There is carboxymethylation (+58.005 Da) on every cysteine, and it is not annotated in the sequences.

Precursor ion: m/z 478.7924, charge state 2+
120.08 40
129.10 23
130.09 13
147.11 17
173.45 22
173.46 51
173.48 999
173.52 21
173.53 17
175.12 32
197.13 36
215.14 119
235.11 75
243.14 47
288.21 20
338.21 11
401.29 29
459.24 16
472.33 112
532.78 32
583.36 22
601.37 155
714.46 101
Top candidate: EIIEALLR (confidence 99%)
Modified residues: none | Share of listed intensity explained: 32% | Backbone bonds with an ion: 6 of 7
Marked peaks:
601.37	y5
215.14	a2
472.33	y4
714.46	y6
243.14	b2
175.12	y1
401.29	y3
583.36	y5-18
288.21	y2
338.21	b3-18

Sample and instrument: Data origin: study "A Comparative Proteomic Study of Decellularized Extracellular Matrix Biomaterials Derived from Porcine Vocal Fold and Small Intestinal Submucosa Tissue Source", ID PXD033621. The sample was obtained from Sus scrofa. Experimental condition: material: vocal fold; treatment: decellularized. Cleavage enzyme: trypsin. Note that the instrument was Orbitrap Fusion.